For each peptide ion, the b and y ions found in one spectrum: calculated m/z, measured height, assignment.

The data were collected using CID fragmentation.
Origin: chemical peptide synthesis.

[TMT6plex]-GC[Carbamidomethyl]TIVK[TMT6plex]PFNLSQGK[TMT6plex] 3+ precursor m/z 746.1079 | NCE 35
[217.152,10] = y2++, [287.192,30] = b1, [376.276,200] = y1, [447.222,110] = b2, [548.270,230] = b3, [559.344,40] = b6++,
[560.322,200] = y8++, [561.356,20] = y3, [607.870,10] = b7++, [648.388,20] = y4, [661.354,629] = b4, [681.404,20] = b8++,
[738.951,80] = y9++, [760.422,999] = b5, [761.472,370] = y5, [788.485,400] = y10++, [838.484,20] = b11++, [845.027,150] = y11++,
[875.515,20] = y6, [895.551,160] = y12++, [902.513,30] = b12++, [931.024,150] = b13++, [975.566,80] = y13++, [1022.583,30] = y7,
[1117.680,10] = b6, [1119.636,110] = y8, [1475.844,20] = b9, [1476.894,200] = y9, [1575.962,20] = y10

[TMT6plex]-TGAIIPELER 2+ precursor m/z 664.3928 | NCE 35
[304.162,20] = y2, [331.218,130] = b1, [388.239,90] = b2, [417.246,380] = y3, [459.276,320] = b3, [546.288,20] = y4,
[572.361,649] = b4, [643.341,539] = y5, [685.445,999] = b5, [756.425,240] = y6, [782.497,20] = b6, [869.509,230] = y7,
[911.540,509] = b7, [940.546,90] = y8, [997.568,380] = y9, [1024.624,90] = b8, [1153.667,400] = b9

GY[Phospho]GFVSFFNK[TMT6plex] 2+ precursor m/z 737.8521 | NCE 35
[301.058,70] = b2, [358.080,90] = b3, [376.276,190] = y1, [485.782,10] = y6++, [490.319,300] = y2, [505.148,150] = b4,
[559.316,60] = y7++, [587.827,50] = y8++, [604.217,350] = b5, [637.387,500] = y3, [691.249,70] = b6, [709.341,70] = y9++,
[784.456,290] = y4, [838.317,110] = b7, [871.488,999] = y5, [970.556,250] = y6, [985.386,80] = b8, [1099.428,70] = b9,
[1117.624,40] = y7, [1174.646,30] = y8

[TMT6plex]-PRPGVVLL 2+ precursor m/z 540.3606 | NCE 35
[245.186,50] = y2, [319.203,10] = b4++, [327.223,10] = b1, [344.254,20] = y3, [368.737,50] = b5++, [418.271,709] = b6++,
[443.323,10] = y4, [474.813,999] = b7++, [483.324,310] = b2, [580.377,10] = b3, [597.397,30] = y6, [637.398,170] = b4,
[736.467,70] = b5, [835.535,200] = b6, [948.619,40] = b7

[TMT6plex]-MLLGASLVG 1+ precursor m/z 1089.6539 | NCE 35
[361.211,40] = b1, [446.261,10] = y5, [474.295,90] = b2, [587.379,130] = b3, [644.400,120] = b4, [715.437,240] = b5,
[802.469,300] = b6, [915.553,410] = b7, [1014.622,999] = b8

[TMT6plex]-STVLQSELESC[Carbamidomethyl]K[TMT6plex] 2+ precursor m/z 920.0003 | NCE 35
[317.202,110] = b1, [376.276,190] = y1, [418.250,350] = b2, [517.318,659] = b3, [536.306,190] = y2, [605.303,20] = y8++,
[623.338,819] = y3, [630.402,579] = b4, [752.381,420] = y4, [758.461,689] = b5, [761.903,30] = y11++, [845.493,220] = b6,
[865.465,659] = y5, [974.536,470] = b7, [994.508,270] = y6, [1081.540,999] = y7, [1087.620,310] = b8, [1209.598,460] = y8,
[1216.662,500] = b9, [1303.694,120] = b10, [1322.682,629] = y9, [1421.751,150] = y10, [1463.725,50] = b11, [1522.798,150] = y11

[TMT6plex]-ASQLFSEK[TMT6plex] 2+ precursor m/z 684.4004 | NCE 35
[301.207,310] = b1, [370.213,30] = y4++, [376.276,679] = y1, [388.239,230] = b2, [505.318,240] = y2, [516.298,699] = b3,
[534.300,20] = y7++, [592.350,779] = y3, [629.382,799] = b4, [739.419,999] = y4, [776.450,529] = b5, [852.503,549] = y5,
[863.482,220] = b6, [980.561,230] = y6, [992.525,569] = b7, [1067.593,719] = y7

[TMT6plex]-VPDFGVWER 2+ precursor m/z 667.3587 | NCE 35
[329.239,390] = b1, [490.241,20] = y3, [541.318,719] = b3, [646.331,40] = y5, [688.387,10] = b4, [745.408,30] = b5,
[793.399,999] = y6, [844.477,140] = b6, [908.426,10] = y7, [1005.479,989] = y8, [1030.556,50] = b7, [1159.599,100] = b8

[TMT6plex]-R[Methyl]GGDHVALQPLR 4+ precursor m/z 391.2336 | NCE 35
[175.119,60] = y1, [193.132,70] = y3++, [256.143,50] = b5+++, [257.161,20] = y4++, [288.203,30] = y2, [289.166,340] = b6+++,
[312.845,909] = b7+++, [313.703,200] = y5++, [315.182,160] = b4++, [349.221,60] = y6++, [350.540,380] = b8+++, [369.209,40] = y10+++,
[383.712,999] = b5++, [385.256,989] = y3, [400.287,10] = b1, [433.246,320] = b6++, [468.764,949] = b7++, [513.314,290] = y4,
[514.330,90] = b3, [525.306,609] = b8++, [589.336,130] = b9++, [626.398,240] = y5, [629.357,50] = b4, [697.436,100] = y6

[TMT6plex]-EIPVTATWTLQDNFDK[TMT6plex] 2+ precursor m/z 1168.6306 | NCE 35
[359.213,340] = b1, [376.276,350] = y1, [472.297,729] = b2, [491.303,70] = y2, [569.350,90] = b3, [638.371,120] = y3,
[668.418,260] = b4, [752.414,769] = y4, [769.466,230] = b5, [834.925,20] = y12++, [840.503,240] = b6, [867.441,310] = y5,
[932.986,60] = y14++, [941.551,270] = b7, [989.528,70] = y15++, [995.500,250] = y6, [1108.584,370] = y7, [1127.630,150] = b8,
[1209.631,500] = y8, [1228.677,160] = b9, [1341.762,80] = b10, [1395.711,410] = y9, [1469.820,110] = b11, [1496.758,430] = y10,
[1567.795,260] = y11, [1584.847,440] = b12, [1668.843,290] = y12, [1698.890,40] = b13, [1767.911,40] = y13, [1845.958,40] = b14,
[1864.964,999] = y14, [1960.985,300] = b15, [1978.048,80] = y15

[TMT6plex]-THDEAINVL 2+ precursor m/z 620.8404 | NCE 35
[392.195,30] = b5++, [448.737,50] = b6++, [505.759,699] = b7++, [555.293,999] = b8++, [583.304,10] = b3, [712.346,10] = b4,
[783.383,30] = b5, [896.468,90] = b6, [1010.510,20] = b7

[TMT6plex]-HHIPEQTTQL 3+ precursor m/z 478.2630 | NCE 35
[260.160,90] = y2, [309.190,70] = b3++, [361.208,20] = y3, [422.237,160] = b5++, [462.256,30] = y4, [486.267,50] = b6++,
[504.288,10] = b2, [536.790,160] = b7++, [587.314,390] = b8++, [617.372,40] = b3, [651.344,999] = b9++, [816.410,20] = y7

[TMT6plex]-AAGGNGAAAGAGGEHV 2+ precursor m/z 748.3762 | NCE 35
[255.145,110] = y2, [301.207,30] = b1, [372.244,40] = b2, [384.188,20] = y3, [429.266,20] = b3, [441.209,30] = y4,
[486.287,20] = b4, [498.231,120] = y5, [569.268,50] = y6, [600.330,60] = b5, [626.289,170] = y7, [657.352,60] = b6,
[689.837,999] = b15++, [697.326,150] = y8, [728.389,150] = b7, [768.363,60] = y9, [799.426,240] = b8, [839.401,20] = y10,
[870.463,300] = b9, [896.422,40] = y11, [927.485,120] = b10, [998.522,190] = b11, [1010.465,10] = y12, [1055.543,90] = b12,
[1067.486,20] = y13, [1112.565,80] = b13, [1124.508,40] = y14, [1195.545,50] = y15, [1241.607,450] = b14